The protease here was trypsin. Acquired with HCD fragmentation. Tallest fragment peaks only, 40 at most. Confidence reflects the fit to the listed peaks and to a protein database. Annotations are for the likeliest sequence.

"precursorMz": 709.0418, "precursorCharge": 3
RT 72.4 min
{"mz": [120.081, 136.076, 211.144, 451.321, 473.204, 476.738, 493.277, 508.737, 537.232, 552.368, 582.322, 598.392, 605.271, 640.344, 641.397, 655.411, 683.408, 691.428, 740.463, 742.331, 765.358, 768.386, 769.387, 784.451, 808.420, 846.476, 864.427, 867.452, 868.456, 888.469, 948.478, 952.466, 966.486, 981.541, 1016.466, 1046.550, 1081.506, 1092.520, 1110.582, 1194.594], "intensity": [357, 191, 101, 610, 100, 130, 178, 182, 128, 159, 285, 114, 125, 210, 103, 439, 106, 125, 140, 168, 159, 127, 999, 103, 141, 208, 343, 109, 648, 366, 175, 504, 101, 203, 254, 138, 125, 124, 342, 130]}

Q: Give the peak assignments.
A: y1 = 451.321, y2 = 598.392, y3 = 655.411, y4 = 784.451, y6 = 1046.550, b2 = 582.322, b4 = 808.420, b6 = 966.486, b8 = 1194.594, b6-H2O = 948.478, F immonium = 120.081, Y immonium = 136.076

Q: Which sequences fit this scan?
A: (tmtpro)-YNPEGTIDFEGFK(tmtpro), secure

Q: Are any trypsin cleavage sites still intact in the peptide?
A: No missed sites.